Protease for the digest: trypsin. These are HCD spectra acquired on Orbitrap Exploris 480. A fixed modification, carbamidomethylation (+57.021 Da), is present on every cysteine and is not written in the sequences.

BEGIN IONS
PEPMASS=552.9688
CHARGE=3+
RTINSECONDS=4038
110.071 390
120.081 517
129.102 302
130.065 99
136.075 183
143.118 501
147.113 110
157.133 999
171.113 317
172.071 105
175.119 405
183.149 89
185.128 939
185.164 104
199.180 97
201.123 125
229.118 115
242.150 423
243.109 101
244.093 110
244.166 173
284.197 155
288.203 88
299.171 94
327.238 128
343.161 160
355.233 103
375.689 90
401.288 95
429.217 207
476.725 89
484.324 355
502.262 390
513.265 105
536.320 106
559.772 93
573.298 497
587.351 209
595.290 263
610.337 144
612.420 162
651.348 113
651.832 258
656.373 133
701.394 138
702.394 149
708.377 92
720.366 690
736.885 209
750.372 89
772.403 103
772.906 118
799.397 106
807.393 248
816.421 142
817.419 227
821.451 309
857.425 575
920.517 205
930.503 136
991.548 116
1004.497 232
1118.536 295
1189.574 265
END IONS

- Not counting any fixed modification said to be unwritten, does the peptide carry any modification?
  No reportable modification.

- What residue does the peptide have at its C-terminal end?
  Arginine (R)

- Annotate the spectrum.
  m/z 175.119: y1
m/z 502.262: y4
m/z 573.298: y5
m/z 720.366: y6
m/z 857.425: y7
m/z 429.217: y7^2
m/z 1004.497: y8
m/z 1118.536: y9
m/z 559.772: y9^2
m/z 1189.574: y10
m/z 595.290: y10^2
m/z 651.832: y11^2
m/z 708.377: y12^2
m/z 736.885: y13^2
m/z 772.403: y14^2
m/z 185.128: b2
m/z 242.150: b3
m/z 355.233: b4
m/z 157.133: a2
m/z 327.238: a4
m/z 284.197: int GLL
m/z 299.171: int LAN
m/z 110.071: immonium H
m/z 120.081: immonium F
m/z 772.906: y14^2 isotope

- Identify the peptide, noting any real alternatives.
  LAGLLANFHFAPTER
Reliability: 99%
Next best: -
Probable co-eluting peptide: AVVQDIVLDNGELLR (3+), giving b2 171.113, y2 288.203, y3 401.288, b5 513.265, y5 587.351, y6 701.394, y7 816.421